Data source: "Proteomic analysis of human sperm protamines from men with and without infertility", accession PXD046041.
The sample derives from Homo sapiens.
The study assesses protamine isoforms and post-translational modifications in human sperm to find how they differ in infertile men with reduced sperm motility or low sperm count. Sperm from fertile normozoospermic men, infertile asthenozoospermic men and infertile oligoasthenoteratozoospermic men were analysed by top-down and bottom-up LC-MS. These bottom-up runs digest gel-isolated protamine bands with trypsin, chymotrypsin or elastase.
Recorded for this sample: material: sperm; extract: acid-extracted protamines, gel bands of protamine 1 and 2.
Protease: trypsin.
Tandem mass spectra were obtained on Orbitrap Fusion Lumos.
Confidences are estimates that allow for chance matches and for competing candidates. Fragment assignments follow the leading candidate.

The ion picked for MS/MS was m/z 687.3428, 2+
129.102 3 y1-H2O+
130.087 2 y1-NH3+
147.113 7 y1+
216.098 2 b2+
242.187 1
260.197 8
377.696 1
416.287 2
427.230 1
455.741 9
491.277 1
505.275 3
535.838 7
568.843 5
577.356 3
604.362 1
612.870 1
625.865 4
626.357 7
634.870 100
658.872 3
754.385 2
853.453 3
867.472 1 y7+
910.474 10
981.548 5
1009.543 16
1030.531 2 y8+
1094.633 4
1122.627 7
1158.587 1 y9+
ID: SQQYDLNALH(cam)K
P(correct): 30%
Alternative assignments: SQQYD(cam)LNALHK (5%); another sequence or form (65%)
Observed mass: 1372.671 Da